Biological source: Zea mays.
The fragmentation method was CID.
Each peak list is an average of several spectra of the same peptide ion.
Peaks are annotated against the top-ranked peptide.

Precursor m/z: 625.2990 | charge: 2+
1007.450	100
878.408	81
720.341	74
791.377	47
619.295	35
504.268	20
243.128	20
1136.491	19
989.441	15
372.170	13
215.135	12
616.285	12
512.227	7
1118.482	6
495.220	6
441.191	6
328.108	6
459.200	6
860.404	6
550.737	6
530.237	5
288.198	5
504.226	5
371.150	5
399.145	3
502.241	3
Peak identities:
- 288.198: y2
- 504.268: y4
- 619.295: y5
- 720.341: y6
- 791.377: y7
- 878.408: y8
- 1007.450: y9
- 504.226: y9++
- 1136.491: y10
- 243.128: b2
- 372.170: b3
- 459.200: b4
- 530.237: b5
- 860.404: y8-H2O
- 989.441: y9-H2O
- 495.220: y9-H2O++
- 1118.482: y10-H2O
- 441.191: b4-H2O
- 512.227: b5-H2O
- 215.135: a2
- 502.241: a5
- 616.285: precursor-H2O++
Hits:
#1 LEESATDSELR	very strong, 99%
Theoretical neutral mass: 1248.5834 Da | Share of listed intensity explained: 96% | Order taken from the database: S8-E9, L10-R11